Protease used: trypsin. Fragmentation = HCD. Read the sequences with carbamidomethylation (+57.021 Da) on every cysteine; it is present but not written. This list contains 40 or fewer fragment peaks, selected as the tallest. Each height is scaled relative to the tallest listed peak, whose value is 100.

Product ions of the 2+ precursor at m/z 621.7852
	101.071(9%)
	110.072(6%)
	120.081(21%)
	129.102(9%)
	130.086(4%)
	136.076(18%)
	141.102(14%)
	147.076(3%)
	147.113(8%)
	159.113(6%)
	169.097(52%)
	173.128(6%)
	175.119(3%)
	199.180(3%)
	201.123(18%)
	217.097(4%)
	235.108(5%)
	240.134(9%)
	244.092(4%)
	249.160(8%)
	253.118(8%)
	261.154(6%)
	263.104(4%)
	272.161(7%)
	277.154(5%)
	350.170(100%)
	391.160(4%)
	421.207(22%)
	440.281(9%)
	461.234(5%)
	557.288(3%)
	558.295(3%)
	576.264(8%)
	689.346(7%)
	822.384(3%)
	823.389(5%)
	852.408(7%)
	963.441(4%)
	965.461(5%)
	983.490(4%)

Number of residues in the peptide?
The peptide is 10 residues long.

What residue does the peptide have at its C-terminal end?
Lysine (K).

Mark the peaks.
120.081 -> immonium F | 136.076 -> immonium Y | 129.102 -> y_1-H2O | 101.071 -> immonium Q | 147.113 -> y_1 | 576.264 -> y_5 | 689.346 -> y_6 | 852.408 -> y_7 | 261.154 -> y_2 | 235.108 -> a_2 | 461.234 -> y_4 | 263.104 -> b_2 | 130.086 -> y_1-NH3 | 963.441 -> y_8-NH3 | 391.160 -> b_3

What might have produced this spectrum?
  FDQYLDAENK (99%)

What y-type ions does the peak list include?
y1, y2, y4, y5, y6 and y7.

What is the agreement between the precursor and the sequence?
Calculated m/z: 621.7855; error: -0.5 ppm.

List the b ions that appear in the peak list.
b2 and b3.